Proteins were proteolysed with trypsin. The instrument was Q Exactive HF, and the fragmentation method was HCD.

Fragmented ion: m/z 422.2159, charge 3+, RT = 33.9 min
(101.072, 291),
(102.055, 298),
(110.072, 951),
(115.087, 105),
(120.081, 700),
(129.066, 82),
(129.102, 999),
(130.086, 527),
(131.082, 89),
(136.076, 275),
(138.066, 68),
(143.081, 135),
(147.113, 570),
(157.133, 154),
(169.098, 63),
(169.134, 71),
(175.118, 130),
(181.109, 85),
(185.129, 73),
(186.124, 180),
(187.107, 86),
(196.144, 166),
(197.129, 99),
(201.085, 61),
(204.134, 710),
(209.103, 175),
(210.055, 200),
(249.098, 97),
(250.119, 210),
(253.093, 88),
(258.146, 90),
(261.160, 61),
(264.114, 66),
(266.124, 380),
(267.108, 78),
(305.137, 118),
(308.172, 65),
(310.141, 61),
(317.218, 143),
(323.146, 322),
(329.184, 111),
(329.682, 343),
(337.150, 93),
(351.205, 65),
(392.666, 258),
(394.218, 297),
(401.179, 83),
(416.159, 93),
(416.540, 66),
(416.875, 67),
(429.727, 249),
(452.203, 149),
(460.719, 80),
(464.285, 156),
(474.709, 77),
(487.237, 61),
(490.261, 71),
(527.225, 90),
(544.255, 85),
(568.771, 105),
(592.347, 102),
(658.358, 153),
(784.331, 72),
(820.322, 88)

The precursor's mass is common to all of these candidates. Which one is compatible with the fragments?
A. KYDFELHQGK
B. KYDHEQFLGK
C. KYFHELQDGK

B

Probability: 99%
Ion assignments:
101.072 Imm-Q
102.055 Imm-E
110.072 Imm-H
120.081 Imm-F
129.102 y1-H2O
130.086 y1-NH3
136.076 Imm-Y
147.113 y1
186.124 y2-H2O
187.107 y2-NH3
204.134 y2
249.098 internal HE-H2O
253.093 internal DH
261.160 internal FL
264.114 b4-NH3++
267.108 internal HE
317.218 y3
337.150 b5++
392.666 b6-NH3++
401.179 b6++
416.159 internal YDH
416.540 parent-NH3+++
416.875 parent-NH3+++ isotope
429.727 y7++
464.285 y4
474.709 b7++
487.237 y8++
527.225 b4-NH3
544.255 b4
568.771 y9++
592.347 y5
784.331 b6-NH3